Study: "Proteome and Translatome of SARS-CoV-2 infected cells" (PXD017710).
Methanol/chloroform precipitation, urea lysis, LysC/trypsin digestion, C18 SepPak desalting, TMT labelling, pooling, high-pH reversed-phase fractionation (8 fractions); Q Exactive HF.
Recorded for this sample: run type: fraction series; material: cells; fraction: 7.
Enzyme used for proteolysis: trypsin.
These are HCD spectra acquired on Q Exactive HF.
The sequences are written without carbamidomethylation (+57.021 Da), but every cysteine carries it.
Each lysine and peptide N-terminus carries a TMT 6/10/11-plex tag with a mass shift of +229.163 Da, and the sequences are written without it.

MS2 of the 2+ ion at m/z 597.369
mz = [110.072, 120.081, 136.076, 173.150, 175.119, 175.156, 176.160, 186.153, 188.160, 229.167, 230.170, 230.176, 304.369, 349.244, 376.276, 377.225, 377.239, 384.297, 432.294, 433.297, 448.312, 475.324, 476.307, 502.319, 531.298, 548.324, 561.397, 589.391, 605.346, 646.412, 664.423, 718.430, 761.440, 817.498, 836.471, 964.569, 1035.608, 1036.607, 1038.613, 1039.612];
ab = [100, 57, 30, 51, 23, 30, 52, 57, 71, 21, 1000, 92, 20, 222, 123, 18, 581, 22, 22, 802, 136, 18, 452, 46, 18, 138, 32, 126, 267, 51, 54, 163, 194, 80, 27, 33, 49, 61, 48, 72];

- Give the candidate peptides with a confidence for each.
  FVIGN[+0.9840]GK
Chance of being right: 0.99

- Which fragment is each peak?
  230.170 = tag ion, 433.297 = y2+, 377.239 = b1+, 476.307 = b2+, 605.346 = y4+, 349.244 = a1+, 761.440 = b5+, 718.430 = y5+, 548.324 = y3+, 448.312 = a2+, 589.391 = b3+, 376.276 = y1+, 817.498 = y6+, 120.081 = imm. F, 646.412 = b4+, 561.397 = a3+, 531.298 = y3-NH3+

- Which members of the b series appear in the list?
  b1, b2, b3, b4 and b5.

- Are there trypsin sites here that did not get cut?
  It has none.

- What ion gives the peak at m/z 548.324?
  The signal at m/z 548.324 is annotated y3+: the last 3 residues (NGK), charge 1+.

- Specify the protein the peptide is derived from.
  Sterol-4-alpha-carboxylate 3-dehydrogenase, decarboxylating (NSDHL, Q15738), residues 226 to 232.